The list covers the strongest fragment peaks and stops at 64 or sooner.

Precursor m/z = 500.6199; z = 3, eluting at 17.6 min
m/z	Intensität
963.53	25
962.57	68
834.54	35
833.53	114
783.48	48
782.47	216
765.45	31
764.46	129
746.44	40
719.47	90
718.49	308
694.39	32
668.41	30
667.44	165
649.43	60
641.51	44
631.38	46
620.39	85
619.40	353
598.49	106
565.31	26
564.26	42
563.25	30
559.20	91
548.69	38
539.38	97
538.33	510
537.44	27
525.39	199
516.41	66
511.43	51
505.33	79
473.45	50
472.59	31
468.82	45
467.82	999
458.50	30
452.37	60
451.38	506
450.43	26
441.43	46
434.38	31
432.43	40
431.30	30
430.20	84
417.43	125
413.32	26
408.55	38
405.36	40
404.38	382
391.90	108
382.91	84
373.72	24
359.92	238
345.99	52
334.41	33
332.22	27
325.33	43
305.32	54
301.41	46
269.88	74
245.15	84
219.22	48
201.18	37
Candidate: (+304.21)-VTNVDESK(+304.21) (very strong, 99%)
Elemental formula: C50[13C]14H110N16[15N]2O22
Bonds covered: 7 of 7
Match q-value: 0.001
Neutral mass: 1498.838 Da
Assigned peaks: 359.92 b4(2+); 382.91 y4-H2O(2+); 391.90 y4(2+); 404.38 b1; 405.36 b1 iso1; 417.43 b5(2+); 434.38 y1-NH3; 441.43 y5(2+); 451.38 y1; 452.37 y1 iso1; 505.33 b2; 525.39 b7(2+); 538.33 y2; 539.38 y2 iso1; 619.40 b3; 620.39 b3 iso1; 649.43 y3-H2O; 667.44 y3; 668.41 y3 iso1; 718.49 b4; 719.47 b4 iso1; 764.46 y4-H2O; 782.47 y4; 783.48 y4 iso1; 833.53 b5; 834.54 b5 iso1; 962.57 b6; 963.53 b6 iso1

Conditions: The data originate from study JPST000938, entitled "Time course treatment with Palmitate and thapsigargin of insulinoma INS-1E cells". organism=Rattus rattus. The sample: material: INS-1E insulinoma cells; strain: INS-1E. Digestion protease: trypsin. MS/MS on LTQ Orbitrap Velos, fragmentation by CID. The fragment scans are low resolution (about ±0.5 m/z).